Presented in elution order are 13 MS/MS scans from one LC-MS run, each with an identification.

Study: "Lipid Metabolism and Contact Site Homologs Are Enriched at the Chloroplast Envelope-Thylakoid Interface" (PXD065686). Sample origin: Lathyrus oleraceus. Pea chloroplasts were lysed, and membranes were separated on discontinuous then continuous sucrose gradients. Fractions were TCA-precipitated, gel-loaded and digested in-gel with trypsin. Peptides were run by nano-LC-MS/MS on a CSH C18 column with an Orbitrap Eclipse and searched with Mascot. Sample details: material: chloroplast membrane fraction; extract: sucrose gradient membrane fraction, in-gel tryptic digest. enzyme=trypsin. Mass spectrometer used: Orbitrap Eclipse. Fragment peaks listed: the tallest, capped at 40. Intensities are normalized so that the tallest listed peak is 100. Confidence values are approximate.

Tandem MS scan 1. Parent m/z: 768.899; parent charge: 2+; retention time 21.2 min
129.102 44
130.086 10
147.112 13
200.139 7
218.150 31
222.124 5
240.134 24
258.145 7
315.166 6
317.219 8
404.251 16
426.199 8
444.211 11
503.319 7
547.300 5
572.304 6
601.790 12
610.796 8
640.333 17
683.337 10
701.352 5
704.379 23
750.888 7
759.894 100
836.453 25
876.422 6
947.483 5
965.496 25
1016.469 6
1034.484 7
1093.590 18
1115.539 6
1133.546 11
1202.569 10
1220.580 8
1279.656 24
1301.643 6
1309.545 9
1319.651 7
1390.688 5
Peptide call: EKGEKEGFEVSVAK, probability 99%
Taxon: Pisum sativum | Neutral mass: 1535.783 Da | Stretches of unproven order: G7-E9
Annotation:
129.102 44 y1-H2O
130.086 10 y1-NH3
147.112 13 y1
200.139 7 y2-H2O
218.150 31 y2
222.124 5 unknown
240.134 24 b2-H2O
258.145 7 b2
315.166 6 b3
317.219 8 y3
404.251 16 y4
426.199 8 b4-H2O
444.211 11 b4
503.319 7 y5
547.300 5 y10^2+
572.304 6 b5
601.790 12 b11-H2O^2+
610.796 8 b11^2+
640.333 17 y12^2+
683.337 10 b6-H2O
701.352 5 b6
704.379 23 y13^2+
750.888 7 unknown
759.894 100 precursor-H2O^2+
836.453 25 y8
876.422 6 unknown
947.483 5 y9-H2O
965.496 25 y9
1016.469 6 b9-H2O
1034.484 7 b9
1093.590 18 y10
1115.539 6 b10-H2O
1133.546 11 b10
1202.569 10 b11-H2O
1220.580 8 b11
1279.656 24 y12
1301.643 6 b12-H2O
1309.545 9 unknown
1319.651 7 b12
1390.688 5 b13

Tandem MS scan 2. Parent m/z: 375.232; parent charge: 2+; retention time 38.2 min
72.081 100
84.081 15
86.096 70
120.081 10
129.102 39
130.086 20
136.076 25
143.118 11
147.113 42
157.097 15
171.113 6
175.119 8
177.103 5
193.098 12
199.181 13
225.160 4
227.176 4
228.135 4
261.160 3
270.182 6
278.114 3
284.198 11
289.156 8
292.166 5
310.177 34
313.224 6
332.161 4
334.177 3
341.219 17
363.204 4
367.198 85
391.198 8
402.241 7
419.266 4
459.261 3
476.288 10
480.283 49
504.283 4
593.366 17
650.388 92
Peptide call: VGLIGYK, probability 99%
Neutral mass: 748.449 Da | Stretches of unproven order: none
Annotation:
72.081 100 V immonium
84.081 15 K-NH3 immonium
86.096 70 L/I immonium
120.081 10 unknown
129.102 39 a2
130.086 20 y1-NH3
136.076 25 Y immonium
143.118 11 internal GL-CO
147.113 42 y1
157.097 15 b2
171.113 6 internal GL
175.119 8 unknown
177.103 5 unknown
193.098 12 unknown
199.181 13 internal LI-CO
225.160 4 unknown
227.176 4 internal LI
228.135 4 unknown
261.160 3 unknown
270.182 6 b3
278.114 3 unknown
284.198 11 internal GLI
289.156 8 unknown
292.166 5 y2-H2O
310.177 34 y2
313.224 6 unknown
332.161 4 unknown
334.177 3 internal IGY
341.219 17 internal GLIG
363.204 4 unknown
367.198 85 y3
391.198 8 unknown
402.241 7 unknown
419.266 4 unknown
459.261 3 unknown
476.288 10 unknown
480.283 49 y4
504.283 4 unknown
593.366 17 y5
650.388 92 y6

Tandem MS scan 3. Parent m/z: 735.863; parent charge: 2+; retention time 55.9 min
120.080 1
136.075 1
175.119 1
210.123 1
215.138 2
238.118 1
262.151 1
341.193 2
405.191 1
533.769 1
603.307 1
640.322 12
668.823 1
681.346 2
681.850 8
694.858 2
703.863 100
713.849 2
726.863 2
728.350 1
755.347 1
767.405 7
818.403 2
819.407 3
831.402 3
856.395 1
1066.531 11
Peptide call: TM[Oxidation]RPLTDFGFGGR, probability 90%
Taxon: Pisum sativum | Neutral mass: 1469.711 Da | Stretches of unproven order: T1-R3, P4-L5, F8-G12
Annotation:
120.080 1 F immonium
136.075 1 unknown
175.119 1 y1
210.123 1 unknown
215.138 2 unknown
238.118 1 unknown
262.151 1 unknown
341.193 2 b3-CH4SO
405.191 1 b3
533.769 1 y10^2+
603.307 1 y11-NH3^2+
640.322 12 y6
668.823 1 unknown
681.346 2 unknown
681.850 8 unknown
694.858 2 unknown
703.863 100 precursor-CH4SO^2+
713.849 2 unknown
726.863 2 precursor-H2O^2+
728.350 1 unknown
755.347 1 y7
767.405 7 b7-CH4SO
818.403 2 unknown
819.407 3 unknown
831.402 3 b7
856.395 1 y8
1066.531 11 y10

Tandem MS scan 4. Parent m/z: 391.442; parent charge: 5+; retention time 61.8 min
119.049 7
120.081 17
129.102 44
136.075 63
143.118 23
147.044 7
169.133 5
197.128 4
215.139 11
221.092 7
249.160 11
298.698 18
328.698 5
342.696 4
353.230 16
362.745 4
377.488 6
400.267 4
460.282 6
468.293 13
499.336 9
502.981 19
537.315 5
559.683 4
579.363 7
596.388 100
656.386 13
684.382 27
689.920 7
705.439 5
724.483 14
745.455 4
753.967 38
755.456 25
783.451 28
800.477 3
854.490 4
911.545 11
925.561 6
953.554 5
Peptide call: IYGLPVRPSFVKPVRPK, probability 90%
Taxon: Pisum sativum | Neutral mass: 1952.174 Da | Stretches of unproven order: I1-Y2, G3-L4, V6-V11, R15-K17
Annotation:
119.049 7 unknown
120.081 17 F immonium
129.102 44 y1-H2O
136.075 63 Y immonium
143.118 23 unknown
147.044 7 unknown
169.133 5 internal PV-CO
197.128 4 internal PV
215.139 11 unknown
221.092 7 internal YG
249.160 11 a2
298.698 18 y5^2+
328.698 5 unknown
342.696 4 unknown
353.230 16 internal PVR
362.745 4 y6^2+
377.488 6 unknown
400.267 4 y3
460.282 6 unknown
468.293 13 unknown
499.336 9 y4
502.981 19 y13^3+
537.315 5 internal PVRPS
559.683 4 y15^3+
579.363 7 y5-NH3
596.388 100 y5
656.386 13 unknown
684.382 27 internal PVRPSF
689.920 7 unknown
705.439 5 y12^2+
724.483 14 y6
745.455 4 y13-NH3^2+
753.967 38 y13^2+
755.456 25 unknown
783.451 28 unknown
800.477 3 unknown
854.490 4 unknown
911.545 11 y16-H2O^2+
925.561 6 unknown
953.554 5 unknown

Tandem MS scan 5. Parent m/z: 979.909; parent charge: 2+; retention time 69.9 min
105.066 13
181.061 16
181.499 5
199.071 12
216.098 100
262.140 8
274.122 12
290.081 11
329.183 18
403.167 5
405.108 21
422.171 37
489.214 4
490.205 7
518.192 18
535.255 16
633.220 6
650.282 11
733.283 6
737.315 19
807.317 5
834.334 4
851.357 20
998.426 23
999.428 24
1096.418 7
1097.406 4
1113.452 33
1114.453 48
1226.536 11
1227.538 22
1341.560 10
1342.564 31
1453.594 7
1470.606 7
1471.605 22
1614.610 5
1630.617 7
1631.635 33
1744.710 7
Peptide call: SQIC[Carbamidomethyl]EDIDFNSDIC[Carbamidomethyl]DK, probability 99%
Taxon: Pisum sativum | Neutral mass: 1957.803 Da | Stretches of unproven order: S1-Q2, D15-K16
Annotation:
105.066 13 unknown
181.061 16 unknown
181.499 5 unknown
199.071 12 b2-NH3
216.098 100 b2
262.140 8 y2
274.122 12 internal IC[Carbamidomethyl]
290.081 11 internal C[Carbamidomethyl]E
329.183 18 b3
403.167 5 internal IC[Carbamidomethyl]E
405.108 21 internal C[Carbamidomethyl]ED
422.171 37 y3
489.214 4 b4
490.205 7 unknown
518.192 18 internal IC[Carbamidomethyl]ED
535.255 16 y4
633.220 6 unknown
650.282 11 y5
733.283 6 b6
737.315 19 y6
807.317 5 y13-NH3^2+
834.334 4 y7-NH3
851.357 20 y7
998.426 23 y8
999.428 24 y8 M+1
1096.418 7 y9-NH3
1097.406 4 unknown
1113.452 33 y9
1114.453 48 unknown
1226.536 11 y10
1227.538 22 unknown
1341.560 10 y11
1342.564 31 unknown
1453.594 7 unknown
1470.606 7 y12
1471.605 22 unknown
1614.610 5 unknown
1630.617 7 unknown
1631.635 33 unknown
1744.710 7 unknown

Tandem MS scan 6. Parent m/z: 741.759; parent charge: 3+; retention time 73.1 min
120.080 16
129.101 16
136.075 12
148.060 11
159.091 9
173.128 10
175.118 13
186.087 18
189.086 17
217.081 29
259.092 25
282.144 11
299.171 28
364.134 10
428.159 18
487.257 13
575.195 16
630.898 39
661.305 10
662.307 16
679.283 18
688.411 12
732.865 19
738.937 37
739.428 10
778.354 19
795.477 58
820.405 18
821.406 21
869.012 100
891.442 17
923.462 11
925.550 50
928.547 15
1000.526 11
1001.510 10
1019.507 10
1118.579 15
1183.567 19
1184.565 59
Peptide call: TGSQLFLTDGKPNRPPLLLR, probability 90%
Taxon: Pisum sativum | Neutral mass: 2222.255 Da | Stretches of unproven order: T1-Q4, G10-L19
Annotation:
120.080 16 F immonium
129.101 16 unknown
136.075 12 unknown
148.060 11 unknown
159.091 9 unknown
173.128 10 unknown
175.118 13 y1
186.087 18 unknown
189.086 17 unknown
217.081 29 unknown
259.092 25 unknown
282.144 11 unknown
299.171 28 unknown
364.134 10 unknown
428.159 18 unknown
487.257 13 unknown
575.195 16 unknown
630.898 39 y11^2+
661.305 10 unknown
662.307 16 unknown
679.283 18 unknown
688.411 12 y12^2+
732.865 19 unknown
738.937 37 y13^2+
739.428 10 unknown
778.354 19 unknown
795.477 58 y14^2+
820.405 18 unknown
821.406 21 unknown
869.012 100 y15^2+
891.442 17 unknown
923.462 11 unknown
925.550 50 y16^2+
928.547 15 unknown
1000.526 11 unknown
1001.510 10 unknown
1019.507 10 unknown
1118.579 15 unknown
1183.567 19 unknown
1184.565 59 unknown

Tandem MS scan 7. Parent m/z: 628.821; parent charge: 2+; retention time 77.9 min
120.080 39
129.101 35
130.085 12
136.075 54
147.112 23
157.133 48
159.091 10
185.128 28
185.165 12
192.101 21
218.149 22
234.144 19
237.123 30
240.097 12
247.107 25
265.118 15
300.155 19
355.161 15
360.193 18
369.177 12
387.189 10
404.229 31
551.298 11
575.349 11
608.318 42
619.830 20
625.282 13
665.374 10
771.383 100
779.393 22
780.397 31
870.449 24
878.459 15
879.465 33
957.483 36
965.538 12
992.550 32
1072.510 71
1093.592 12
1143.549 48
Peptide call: IADSVYGFWAK, probability 99%
Taxon: Pisum sativum | Neutral mass: 1255.627 Da | Stretches of unproven order: none
Annotation:
120.080 39 F immonium
129.101 35 y1-H2O
130.085 12 y1-NH3
136.075 54 Y immonium
147.112 23 y1
157.133 48 a2
159.091 10 W immonium
185.128 28 b2
185.165 12 unknown
192.101 21 unknown
218.149 22 y2
234.144 19 unknown
237.123 30 unknown
240.097 12 unknown
247.107 25 unknown
265.118 15 unknown
300.155 19 b3
355.161 15 unknown
360.193 18 unknown
369.177 12 b4-H2O
387.189 10 b4
404.229 31 y3
551.298 11 y4
575.349 11 unknown
608.318 42 y5
619.830 20 unknown
625.282 13 unknown
665.374 10 unknown
771.383 100 y6
779.393 22 unknown
780.397 31 unknown
870.449 24 y7
878.459 15 unknown
879.465 33 unknown
957.483 36 y8
965.538 12 unknown
992.550 32 unknown
1072.510 71 y9
1093.592 12 unknown
1143.549 48 y10

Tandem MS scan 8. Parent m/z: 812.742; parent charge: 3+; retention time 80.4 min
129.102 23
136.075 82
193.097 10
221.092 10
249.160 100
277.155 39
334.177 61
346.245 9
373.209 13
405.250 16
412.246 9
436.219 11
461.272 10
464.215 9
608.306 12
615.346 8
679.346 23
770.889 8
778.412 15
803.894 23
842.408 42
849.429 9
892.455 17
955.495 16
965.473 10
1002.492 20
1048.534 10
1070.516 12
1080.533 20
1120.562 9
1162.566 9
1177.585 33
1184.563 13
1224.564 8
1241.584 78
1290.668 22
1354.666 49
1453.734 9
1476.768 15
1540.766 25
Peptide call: IYGVGYSGVSVLGNDIYAM[Oxidation]DAKK, probability 99%
Taxon: Pisum sativum | Neutral mass: 2435.204 Da | Stretches of unproven order: I1-Y2, G5-Y6, S7-V9, A21-K23
Annotation:
129.102 23 y1-H2O
136.075 82 Y immonium
193.097 10 internal YG-CO
221.092 10 internal YG
249.160 100 a2
277.155 39 b2
334.177 61 b3
346.245 9 y3
373.209 13 unknown
405.250 16 unknown
412.246 9 unknown
436.219 11 unknown
461.272 10 y4
464.215 9 unknown
608.306 12 y5
615.346 8 y6-CH4SO
679.346 23 y6
770.889 8 y14^2+
778.412 15 y7-CH4SO
803.894 23 unknown
842.408 42 y7
849.429 9 unknown
892.455 17 y17^2+
955.495 16 y8
965.473 10 b10-H2O
1002.492 20 y19^2+
1048.534 10 y21-CH4SO^2+
1070.516 12 y9
1080.533 20 y21^2+
1120.562 9 y10-CH4SO
1162.566 9 unknown
1177.585 33 y11-CH4SO
1184.563 13 y10
1224.564 8 y11-NH3
1241.584 78 y11
1290.668 22 y12-CH4SO
1354.666 49 y12
1453.734 9 y13
1476.768 15 y14-CH4SO
1540.766 25 y14

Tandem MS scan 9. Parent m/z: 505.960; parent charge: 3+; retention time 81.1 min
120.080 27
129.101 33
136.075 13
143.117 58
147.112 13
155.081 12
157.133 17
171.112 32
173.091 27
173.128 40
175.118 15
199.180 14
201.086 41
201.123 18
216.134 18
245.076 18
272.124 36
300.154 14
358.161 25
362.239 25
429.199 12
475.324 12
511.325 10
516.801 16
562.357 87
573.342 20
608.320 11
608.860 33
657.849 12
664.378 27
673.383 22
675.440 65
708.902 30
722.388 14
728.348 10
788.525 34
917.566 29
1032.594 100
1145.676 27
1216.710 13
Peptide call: VAEAIDELISLSKK, probability 99%
Taxon: Pisum sativum | Neutral mass: 1514.858 Da | Stretches of unproven order: S12-K13
Annotation:
120.080 27 unknown
129.101 33 y1-H2O
136.075 13 unknown
143.117 58 a2
147.112 13 y1
155.081 12 unknown
157.133 17 unknown
171.112 32 b2
173.091 27 internal AE-CO
173.128 40 internal IS-CO
175.118 15 unknown
199.180 14 unknown
201.086 41 internal AE
201.123 18 internal IS
216.134 18 internal SK
245.076 18 internal DE
272.124 36 internal AEA
300.154 14 b3
358.161 25 internal IDE
362.239 25 y3
429.199 12 internal EAID
475.324 12 y4
511.325 10 unknown
516.801 16 y9^2+
562.357 87 y5
573.342 20 y10^2+
608.320 11 unknown
608.860 33 y11^2+
657.849 12 unknown
664.378 27 y12-H2O^2+
673.383 22 y12^2+
675.440 65 y6
708.902 30 y13^2+
722.388 14 unknown
728.348 10 b7
788.525 34 y7
917.566 29 y8
1032.594 100 y9
1145.676 27 y10
1216.710 13 y11

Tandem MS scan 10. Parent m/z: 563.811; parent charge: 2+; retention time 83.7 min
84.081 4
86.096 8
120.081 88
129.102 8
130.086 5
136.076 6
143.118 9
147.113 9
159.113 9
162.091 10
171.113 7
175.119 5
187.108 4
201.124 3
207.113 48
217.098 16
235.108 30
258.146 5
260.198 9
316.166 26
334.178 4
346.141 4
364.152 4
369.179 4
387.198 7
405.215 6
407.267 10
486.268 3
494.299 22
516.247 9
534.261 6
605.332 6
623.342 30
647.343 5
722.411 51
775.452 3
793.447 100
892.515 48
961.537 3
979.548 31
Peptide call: FSVAVESFLK, probability 99%
Taxon: Pisum sativum | Neutral mass: 1125.607 Da | Stretches of unproven order: none
Annotation:
84.081 4 K-NH3 immonium
86.096 8 L/I immonium
120.081 88 F immonium
129.102 8 y1-H2O
130.086 5 y1-NH3
136.076 6 unknown
143.118 9 internal VA-CO
147.113 9 y1
159.113 9 internal SV-CO
162.091 10 unknown
171.113 7 internal VA
175.119 5 unknown
187.108 4 internal SV
201.124 3 unknown
207.113 48 a2
217.098 16 b2-H2O
235.108 30 b2
258.146 5 internal SVA
260.198 9 y2
316.166 26 b3-H2O
334.178 4 b3
346.141 4 internal ESF-H2O
364.152 4 internal ESF
369.179 4 unknown
387.198 7 unknown
405.215 6 b4
407.267 10 y3
486.268 3 b5-H2O
494.299 22 y4
516.247 9 unknown
534.261 6 unknown
605.332 6 y5-H2O
623.342 30 y5
647.343 5 unknown
722.411 51 y6
775.452 3 unknown
793.447 100 y7
892.515 48 y8
961.537 3 y9-H2O
979.548 31 y9

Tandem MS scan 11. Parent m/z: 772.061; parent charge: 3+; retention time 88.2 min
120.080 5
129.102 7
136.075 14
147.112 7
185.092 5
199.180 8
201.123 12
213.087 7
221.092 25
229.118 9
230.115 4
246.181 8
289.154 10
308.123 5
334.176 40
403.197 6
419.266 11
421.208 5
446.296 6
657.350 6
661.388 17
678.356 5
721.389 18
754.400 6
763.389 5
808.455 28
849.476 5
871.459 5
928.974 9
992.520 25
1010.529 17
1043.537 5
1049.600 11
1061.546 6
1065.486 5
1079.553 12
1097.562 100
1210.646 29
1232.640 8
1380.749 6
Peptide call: VETQDSFLDMVSLKPGGVYTK, probability 90%
Neutral mass: 2313.161 Da | Stretches of unproven order: V1-E2, T3-Q4, S6-F7, L8-V11, S12-L13, P15-T20
Annotation:
120.080 5 F immonium
129.102 7 y1-H2O
136.075 14 Y immonium
147.112 7 y1
185.092 5 unknown
199.180 8 unknown
201.123 12 a2
213.087 7 unknown
221.092 25 unknown
229.118 9 b2
230.115 4 unknown
246.181 8 unknown
289.154 10 unknown
308.123 5 unknown
334.176 40 unknown
403.197 6 unknown
419.266 11 unknown
421.208 5 internal GVYT
446.296 6 unknown
657.350 6 unknown
661.388 17 unknown
678.356 5 unknown
721.389 18 y7
754.400 6 y14^2+
763.389 5 unknown
808.455 28 unknown
849.476 5 y8
871.459 5 y16^2+
928.974 9 y17^2+
992.520 25 unknown
1010.529 17 unknown
1043.537 5 y19^2+
1049.600 11 y10
1061.546 6 unknown
1065.486 5 unknown
1079.553 12 unknown
1097.562 100 unknown
1210.646 29 unknown
1232.640 8 unknown
1380.749 6 unknown

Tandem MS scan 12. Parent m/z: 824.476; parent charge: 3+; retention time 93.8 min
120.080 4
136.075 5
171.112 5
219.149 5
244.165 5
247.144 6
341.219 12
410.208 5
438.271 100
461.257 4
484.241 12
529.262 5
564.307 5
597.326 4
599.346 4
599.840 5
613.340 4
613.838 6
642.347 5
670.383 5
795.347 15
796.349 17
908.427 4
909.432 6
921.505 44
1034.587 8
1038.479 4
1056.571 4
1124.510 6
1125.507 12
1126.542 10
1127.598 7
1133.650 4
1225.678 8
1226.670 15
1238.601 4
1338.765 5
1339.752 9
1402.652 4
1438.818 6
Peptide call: VAVNSLLKDEGVLVIPTVADPPPK, probability 90%
Taxon: Pisum sativum | Neutral mass: 2470.406 Da | Stretches of unproven order: V1-A2, V3-V12, P16-D20, P23-K24
Annotation:
120.080 4 unknown
136.075 5 unknown
171.112 5 b2
219.149 5 unknown
244.165 5 y2
247.144 6 unknown
341.219 12 y3
410.208 5 unknown
438.271 100 y4
461.257 4 y9^2+
484.241 12 internal PTVAD
529.262 5 unknown
564.307 5 unknown
597.326 4 unknown
599.346 4 unknown
599.840 5 unknown
613.340 4 b12^2+
613.838 6 unknown
642.347 5 unknown
670.383 5 unknown
795.347 15 unknown
796.349 17 unknown
908.427 4 unknown
909.432 6 unknown
921.505 44 y9
1034.587 8 y10
1038.479 4 unknown
1056.571 4 unknown
1124.510 6 unknown
1125.507 12 unknown
1126.542 10 unknown
1127.598 7 unknown
1133.650 4 y11
1225.678 8 b12
1226.670 15 unknown
1238.601 4 unknown
1338.765 5 b13
1339.752 9 unknown
1402.652 4 unknown
1438.818 6 unknown
Probably mixed in: VFYLSELPEFC[Carbamidomethyl]SR, 2+, precursor 823.90. Ions: b2 = 247.144, b3 = 410.208, y6 = 795.347, y7 = 908.427, y9 = 1124.510

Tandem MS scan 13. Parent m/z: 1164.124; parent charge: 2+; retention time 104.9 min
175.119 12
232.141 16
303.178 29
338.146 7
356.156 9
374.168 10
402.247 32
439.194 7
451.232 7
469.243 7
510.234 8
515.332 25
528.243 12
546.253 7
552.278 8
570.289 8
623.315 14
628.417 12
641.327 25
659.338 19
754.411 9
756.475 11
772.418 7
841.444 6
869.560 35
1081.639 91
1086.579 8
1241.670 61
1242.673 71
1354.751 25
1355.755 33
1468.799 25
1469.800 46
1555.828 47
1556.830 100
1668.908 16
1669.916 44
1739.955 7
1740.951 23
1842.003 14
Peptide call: IGGSTATALSNLC[Carbamidomethyl]PDLQIIVAGR, probability 99%
Taxon: Pisum sativum | Neutral mass: 2326.233 Da | Stretches of unproven order: I1-T7, P14-D15
Annotation:
175.119 12 y1
232.141 16 y2
303.178 29 y3
338.146 7 unknown
356.156 9 unknown
374.168 10 unknown
402.247 32 y4
439.194 7 unknown
451.232 7 unknown
469.243 7 b6-H2O
510.234 8 unknown
515.332 25 y5
528.243 12 unknown
546.253 7 unknown
552.278 8 unknown
570.289 8 b7-H2O
623.315 14 unknown
628.417 12 y6
641.327 25 b8-H2O
659.338 19 b8
754.411 9 b9-H2O
756.475 11 y7
772.418 7 b9
841.444 6 b10-H2O
869.560 35 y8
1081.639 91 y10
1086.579 8 b12
1241.670 61 y11
1242.673 71 y11 M+1
1354.751 25 y12
1355.755 33 y12 M+1
1468.799 25 y13
1469.800 46 unknown
1555.828 47 y14
1556.830 100 unknown
1668.908 16 y15
1669.916 44 unknown
1739.955 7 y16
1740.951 23 unknown
1842.003 14 unknown